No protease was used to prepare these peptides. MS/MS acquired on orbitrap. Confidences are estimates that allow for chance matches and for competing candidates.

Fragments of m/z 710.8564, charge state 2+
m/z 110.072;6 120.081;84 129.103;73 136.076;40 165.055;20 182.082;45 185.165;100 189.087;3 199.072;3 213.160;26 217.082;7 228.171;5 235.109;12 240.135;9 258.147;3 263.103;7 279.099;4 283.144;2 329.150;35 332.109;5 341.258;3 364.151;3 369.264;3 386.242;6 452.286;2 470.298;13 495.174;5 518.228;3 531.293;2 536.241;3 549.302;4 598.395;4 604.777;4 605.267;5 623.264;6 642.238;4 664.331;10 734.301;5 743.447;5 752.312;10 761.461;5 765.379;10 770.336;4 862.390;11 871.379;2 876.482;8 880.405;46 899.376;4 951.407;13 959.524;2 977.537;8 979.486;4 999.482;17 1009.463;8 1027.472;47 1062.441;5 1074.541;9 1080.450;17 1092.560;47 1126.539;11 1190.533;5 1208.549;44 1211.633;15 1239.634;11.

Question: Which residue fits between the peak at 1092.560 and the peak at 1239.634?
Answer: The interval measures 147.074 and matches phenylalanine (F), residue mass 147.068.

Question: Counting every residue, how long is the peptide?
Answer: Peptide length = 11 residues.

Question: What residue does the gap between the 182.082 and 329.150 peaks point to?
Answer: A difference of 147.068 is observed; it matches phenylalanine (F), residue mass 147.068.

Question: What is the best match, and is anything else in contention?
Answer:
#1 LVKEKYDTDFY - almost certain, 99%

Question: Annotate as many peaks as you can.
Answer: {"120.08": "immonium F", "136.08": "immonium Y", "182.08": "y1", "185.17": "a2", "189.09": "internal-DT-CO", "199.07": "internal-DT-H2O", "213.16": "b2", "217.08": "internal-DT", "228.17": "internal-VK", "235.11": "internal-DF-CO", "240.14": "internal-KE-H2O", "258.15": "internal-KE", "263.10": "internal-DF", "279.10": "internal-YD", "329.15": "y2", "332.11": "internal-DTD", "341.26": "b3", "364.15": "internal-TDF", "386.24": "internal-KEK", "452.29": "b4-H2O", "470.30": "b4", "495.17": "internal-YDTD", "549.30": "internal-KEKY", "598.40": "b5", "604.78": "y9^2", "642.24": "y5-H2O", "743.45": "b6-H2O", "761.46": "b6", "876.48": "b7", "951.41": "y7", "959.52": "b8-H2O", "977.54": "b8", "1062.44": "y8-H2O", "1074.54": "b9-H2O", "1080.45": "y8", "1092.56": "b9", "1190.53": "y9-H2O", "1208.55": "y9", "1211.63": "a10", "1239.63": "b10"}

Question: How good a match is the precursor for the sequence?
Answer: The theoretical value, m/z 710.8534, yields a relative error of +4.3 ppm.